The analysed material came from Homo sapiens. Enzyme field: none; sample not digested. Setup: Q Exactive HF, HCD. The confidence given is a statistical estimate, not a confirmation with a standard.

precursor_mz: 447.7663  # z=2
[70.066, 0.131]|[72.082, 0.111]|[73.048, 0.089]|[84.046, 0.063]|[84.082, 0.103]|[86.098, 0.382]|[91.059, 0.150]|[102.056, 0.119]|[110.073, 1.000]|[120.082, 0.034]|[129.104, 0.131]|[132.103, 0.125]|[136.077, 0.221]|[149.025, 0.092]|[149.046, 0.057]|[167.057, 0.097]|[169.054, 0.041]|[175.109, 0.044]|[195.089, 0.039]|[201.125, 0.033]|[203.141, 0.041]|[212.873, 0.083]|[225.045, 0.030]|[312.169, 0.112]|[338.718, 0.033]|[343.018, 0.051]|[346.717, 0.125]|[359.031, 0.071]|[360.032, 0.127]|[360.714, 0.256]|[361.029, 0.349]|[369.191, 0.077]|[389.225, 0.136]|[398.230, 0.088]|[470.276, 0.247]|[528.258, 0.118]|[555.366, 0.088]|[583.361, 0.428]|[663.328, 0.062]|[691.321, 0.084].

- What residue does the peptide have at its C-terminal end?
  Valine, i.e. V.

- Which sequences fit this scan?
  RLAEIHGV, 98%

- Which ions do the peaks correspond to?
    175.109 y2
  312.169 y3
  470.276 b4
  583.361 b5
  360.714 b6^2+
  389.225 b7^2+
  555.366 a5
  195.089 HG internal
  72.082 Imm-V
  84.046 Imm-E-H2O
  86.098 Imm-L/I
  102.056 Imm-E
  110.073 Imm-H

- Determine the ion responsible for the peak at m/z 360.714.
  The ion b6^2+ gives the peak at m/z 360.714; it corresponds to the first 6 residues (RLAEIH), charge 2+.

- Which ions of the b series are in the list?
  b4, b5, b6 and b7.

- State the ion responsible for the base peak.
  The ion Imm-H gives the peak at m/z 110.073; it corresponds to the immonium ion of histidine.

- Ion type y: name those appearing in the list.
  y2 and y3.